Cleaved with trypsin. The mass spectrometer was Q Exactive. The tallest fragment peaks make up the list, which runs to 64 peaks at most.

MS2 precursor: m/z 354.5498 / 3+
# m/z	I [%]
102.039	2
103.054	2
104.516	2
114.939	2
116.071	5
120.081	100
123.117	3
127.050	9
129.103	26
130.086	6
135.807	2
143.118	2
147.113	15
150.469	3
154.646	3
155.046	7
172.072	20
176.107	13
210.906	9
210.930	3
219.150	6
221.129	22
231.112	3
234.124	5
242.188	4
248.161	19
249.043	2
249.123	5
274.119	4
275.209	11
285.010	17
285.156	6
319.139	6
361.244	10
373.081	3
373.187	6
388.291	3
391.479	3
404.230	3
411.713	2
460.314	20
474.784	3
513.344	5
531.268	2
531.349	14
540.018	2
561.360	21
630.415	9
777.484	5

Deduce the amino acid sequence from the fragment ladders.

The precursor appears at m/z 354.5498 with charge 3+; its neutral mass is 1060.628 Da.

y ladder from the C-terminus, baseline water + proton = 19.018:
y1 147.113: +128.095 = K
y2 275.209: +128.096 = K
y3 388.291: +113.082 = L/I
y4 531.349: +143.058 = E(+14.02)
y5 630.415: +99.066 = V
y6 777.484: +147.069 = F
Gap between the last y ion and the whole peptide (MH+): 284.15 = a gap that fits Q + R (order open)

Sequence with mass gaps: [284.15 Da]FVE[+14.0157]LKK. Leu and Ile weigh the same, so both are written L.

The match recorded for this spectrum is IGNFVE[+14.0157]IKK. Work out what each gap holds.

284.15 Da is IGN, whose residues add up to 284.148.
Whole peptide: calculated 1060.628 Da, measured 1060.628.

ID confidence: 0.90
Annotated peaks: Imm-F (120.081), y1-H2O+ (129.103), y1+ (147.113), y4+ (531.349), y2+ (275.209), y5+ (630.415), y1-NH3+ (130.086), b3+ (285.156), internal-GNF (319.139), y4-H2O+ (513.344), y6+ (777.484), y3+ (388.291), y8++ (474.784), a2+ (143.118)